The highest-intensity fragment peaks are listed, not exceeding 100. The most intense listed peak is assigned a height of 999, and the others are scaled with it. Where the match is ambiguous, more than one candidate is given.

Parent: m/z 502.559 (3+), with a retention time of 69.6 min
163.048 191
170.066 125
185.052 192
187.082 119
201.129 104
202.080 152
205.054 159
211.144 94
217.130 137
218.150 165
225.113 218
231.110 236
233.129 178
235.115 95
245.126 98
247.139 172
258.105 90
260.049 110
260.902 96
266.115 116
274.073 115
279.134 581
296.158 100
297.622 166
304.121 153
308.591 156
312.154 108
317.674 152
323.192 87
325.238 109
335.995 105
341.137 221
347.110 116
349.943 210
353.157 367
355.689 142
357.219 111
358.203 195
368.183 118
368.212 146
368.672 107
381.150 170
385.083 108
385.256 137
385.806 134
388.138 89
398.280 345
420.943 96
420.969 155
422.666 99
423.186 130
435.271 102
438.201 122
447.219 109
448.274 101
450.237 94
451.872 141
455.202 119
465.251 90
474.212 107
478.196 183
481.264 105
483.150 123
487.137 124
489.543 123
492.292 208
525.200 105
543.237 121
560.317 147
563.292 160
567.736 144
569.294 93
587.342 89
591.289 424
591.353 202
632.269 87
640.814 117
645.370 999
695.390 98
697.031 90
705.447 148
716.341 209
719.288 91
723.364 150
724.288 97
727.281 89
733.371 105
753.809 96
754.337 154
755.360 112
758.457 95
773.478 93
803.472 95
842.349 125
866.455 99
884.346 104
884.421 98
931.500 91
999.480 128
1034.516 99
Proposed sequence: DAGHPLYPFNDPY, probability 90%
Modified residues: none; Formula: C71H92N16O21; Monoisotopic mass: 1504.6623 Da; Share of listed intensity explained: 14%; Bonds covered: 5 of 12; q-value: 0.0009; Protein match: Aldo-keto reductase family 1 member A1 (Akr1a1, P51635); Position in protein: 313-325; Protein's organism: Rattus norvegicus; Precursor neutral mass: 1504.655 Da; Order not fixed by the main ion series: D1-H4, P8-D11, P12-Y13
Peak labels: y2 at 279.13 | a4 at 353.16 | b7-18^2 at 368.67 | b4 at 381.15 | b5 at 478.20 | a6 at 563.29 | b6 at 591.29 | b7 at 754.34

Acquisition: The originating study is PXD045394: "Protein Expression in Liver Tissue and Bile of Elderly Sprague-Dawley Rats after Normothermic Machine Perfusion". The biological source of the sample is Rattus norvegicus. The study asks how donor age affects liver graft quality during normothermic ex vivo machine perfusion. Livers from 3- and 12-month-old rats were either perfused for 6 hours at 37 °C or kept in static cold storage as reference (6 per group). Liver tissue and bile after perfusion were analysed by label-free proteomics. Liver tissue homogenized and lyophilized; bile after 6 h perfusion; FASP digestion and desalting; nanoHPLC (UltiMate 3000) coupled to ESI-QTOF Impact II; ProteinScape label-free quantification, emPAI for bile. Conditions of this sample: strain: Sprague-Dawley; material: liver tissue. The proteins underwent trypsin digestion. Measurements were performed with impact II as the instrument.